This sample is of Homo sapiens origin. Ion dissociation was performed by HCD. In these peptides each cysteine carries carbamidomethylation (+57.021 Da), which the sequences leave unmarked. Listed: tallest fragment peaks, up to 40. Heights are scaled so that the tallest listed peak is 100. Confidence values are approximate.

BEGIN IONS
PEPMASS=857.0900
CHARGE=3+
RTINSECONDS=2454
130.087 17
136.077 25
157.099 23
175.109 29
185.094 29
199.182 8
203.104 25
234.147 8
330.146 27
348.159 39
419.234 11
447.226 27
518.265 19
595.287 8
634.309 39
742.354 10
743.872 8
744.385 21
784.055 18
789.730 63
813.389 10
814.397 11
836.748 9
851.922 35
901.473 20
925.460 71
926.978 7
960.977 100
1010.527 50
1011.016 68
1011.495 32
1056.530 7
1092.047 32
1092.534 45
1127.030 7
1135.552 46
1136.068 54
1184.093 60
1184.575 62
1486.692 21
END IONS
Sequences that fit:
* TTPSYVAFTDTERLIGDAAKN[Deamidated]QVA	70%
* TTPSYVAFTDTERLIGDAAKNQ[Deamidated]VA	15%
Observed mass: 2568.248 Da
Interpreted peaks for the leading candidate: 136.077 is immonium Y; 175.109 is a2; 185.094 is b2-H2O; 203.104 is b2; 789.730 is y22^3+; 851.922 is y16^2+; 925.460 is y17^2+; 960.977 is y18^2+; 1010.527 is y19^2+; 1092.047 is y20^2+; 1127.030 is b21^2+; 1135.552 is y21^2+; 1184.093 is y22^2+